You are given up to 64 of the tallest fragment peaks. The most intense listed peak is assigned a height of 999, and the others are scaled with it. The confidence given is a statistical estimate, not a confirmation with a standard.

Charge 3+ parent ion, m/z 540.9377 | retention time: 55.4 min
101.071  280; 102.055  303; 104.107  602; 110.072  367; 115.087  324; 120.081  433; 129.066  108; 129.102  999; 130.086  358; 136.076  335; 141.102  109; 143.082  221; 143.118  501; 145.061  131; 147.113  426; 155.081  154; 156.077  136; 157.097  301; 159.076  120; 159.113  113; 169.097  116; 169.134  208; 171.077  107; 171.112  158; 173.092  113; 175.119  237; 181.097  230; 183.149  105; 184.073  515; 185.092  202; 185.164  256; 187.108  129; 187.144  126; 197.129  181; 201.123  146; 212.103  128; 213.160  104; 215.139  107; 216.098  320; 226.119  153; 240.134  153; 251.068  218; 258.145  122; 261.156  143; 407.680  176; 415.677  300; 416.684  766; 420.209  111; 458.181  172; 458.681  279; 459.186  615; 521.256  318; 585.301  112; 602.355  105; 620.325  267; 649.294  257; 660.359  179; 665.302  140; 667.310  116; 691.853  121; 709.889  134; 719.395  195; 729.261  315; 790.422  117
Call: LVSEDSEAAVVTSGEK
Confidence: 90%
Could also be: none close
Calculated monoisotopic mass: 1619.7890 Da
Bond coverage: 6 of 15
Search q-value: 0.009
From protein: Uncharacterized protein (D9Q98_007355, A0A9D4YVF2)
Location: 79-94
Residues the ladder does not order: L1-V2, S3-A9, S13-E15
Fragment matches: 147.113: y1, 420.209: y4, 521.256: y5, 620.325: y6, 719.395: y7, 213.160: b2, 129.102: y1-18, 130.086: y1-17, 258.145: y2-18, 185.164: a2, 102.055: Imm-E

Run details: Taxonomy: Chlorella vulgaris. Sample conditions: material: whole cells; treatment: spark discharge; extract: pellet; time: directly processed. Proteolytic enzyme: trypsin. MS/MS on Q Exactive, fragmentation by HCD.